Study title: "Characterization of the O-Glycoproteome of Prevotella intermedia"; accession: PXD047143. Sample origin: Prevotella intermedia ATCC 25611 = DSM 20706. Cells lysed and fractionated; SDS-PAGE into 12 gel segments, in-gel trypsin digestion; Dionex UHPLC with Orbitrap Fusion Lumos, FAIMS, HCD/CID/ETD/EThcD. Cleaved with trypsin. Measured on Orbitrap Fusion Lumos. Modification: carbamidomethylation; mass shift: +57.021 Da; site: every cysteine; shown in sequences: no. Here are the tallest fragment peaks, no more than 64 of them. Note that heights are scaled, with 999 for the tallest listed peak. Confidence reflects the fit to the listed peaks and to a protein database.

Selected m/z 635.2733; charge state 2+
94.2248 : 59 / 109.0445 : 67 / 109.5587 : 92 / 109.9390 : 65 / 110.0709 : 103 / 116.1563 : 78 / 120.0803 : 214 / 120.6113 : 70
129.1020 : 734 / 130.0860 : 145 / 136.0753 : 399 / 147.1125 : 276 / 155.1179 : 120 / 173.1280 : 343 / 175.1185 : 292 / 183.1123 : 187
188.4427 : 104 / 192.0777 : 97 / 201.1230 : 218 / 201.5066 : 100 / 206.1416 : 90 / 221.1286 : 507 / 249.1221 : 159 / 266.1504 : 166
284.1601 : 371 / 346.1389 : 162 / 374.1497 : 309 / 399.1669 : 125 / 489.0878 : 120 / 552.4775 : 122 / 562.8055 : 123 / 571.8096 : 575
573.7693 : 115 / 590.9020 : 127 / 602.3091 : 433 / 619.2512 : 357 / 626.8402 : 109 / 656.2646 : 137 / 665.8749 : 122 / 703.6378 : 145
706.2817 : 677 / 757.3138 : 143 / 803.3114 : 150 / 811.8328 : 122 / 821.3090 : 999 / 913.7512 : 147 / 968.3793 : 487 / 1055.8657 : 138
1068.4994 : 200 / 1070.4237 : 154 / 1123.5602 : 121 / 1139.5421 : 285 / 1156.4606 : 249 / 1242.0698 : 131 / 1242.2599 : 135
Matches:
- ISTFDSGSTHAM[Oxidation] [0.75]
- ISTFDSGSTH[Oxidation]AM [0.25]
Precursor neutral mass: 1268.532 Da
Peak annotations (top candidate): 110.0709 [immonium H]; 120.0803 [immonium F]; 173.1280 [a2]; 183.1123 [b2-H2O]; 201.1230 [b2]; 284.1601 [b3-H2O]; 374.1497 [y3]; 619.2512 [y6]; 706.2817 [y7]; 757.3138 [y8-CH4SO]; 821.3090 [y8]; 968.3793 [y9]; 1156.4606 [y11]